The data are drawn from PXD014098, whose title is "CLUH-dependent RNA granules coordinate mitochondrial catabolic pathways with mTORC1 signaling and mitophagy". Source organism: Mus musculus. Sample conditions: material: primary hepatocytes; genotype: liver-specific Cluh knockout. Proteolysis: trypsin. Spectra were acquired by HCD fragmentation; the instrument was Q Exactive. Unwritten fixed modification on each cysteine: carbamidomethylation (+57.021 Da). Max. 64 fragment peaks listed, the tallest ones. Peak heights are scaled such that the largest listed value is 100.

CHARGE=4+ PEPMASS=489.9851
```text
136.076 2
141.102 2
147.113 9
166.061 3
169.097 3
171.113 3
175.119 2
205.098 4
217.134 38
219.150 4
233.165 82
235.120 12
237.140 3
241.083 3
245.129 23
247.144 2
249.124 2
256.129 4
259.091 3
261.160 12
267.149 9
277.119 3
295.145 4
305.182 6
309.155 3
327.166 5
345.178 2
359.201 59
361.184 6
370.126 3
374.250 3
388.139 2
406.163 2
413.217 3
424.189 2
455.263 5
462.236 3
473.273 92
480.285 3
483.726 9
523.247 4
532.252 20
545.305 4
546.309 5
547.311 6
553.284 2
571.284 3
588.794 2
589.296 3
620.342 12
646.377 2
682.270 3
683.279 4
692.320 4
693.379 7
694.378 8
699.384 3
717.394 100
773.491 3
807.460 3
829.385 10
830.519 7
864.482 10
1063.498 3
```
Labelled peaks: 147.113 y1 +K, 462.236 y3 +WE, 692.320 y5 +TE, 829.385 y6 +H, 483.726 y7 2+ +H, 1063.498 y8 +P, 532.252 y8 2+, 588.794 y9 2+ +I, 295.145 b2 +FF, 424.189 b3 +Q(+0.98), 682.270 b5 +EE, 523.247 y8-H2O 2+, 267.149 a2, 589.296 y9 2+ M+1
Leading candidate: FFQ(+0.98)EEVIPHHTEWEK (very likely, 90%)
Backbone bonds with an ion: 10 of 14 | Taxon: Mus musculus | Order not fixed by the main ion series: T11-E12, W13-E14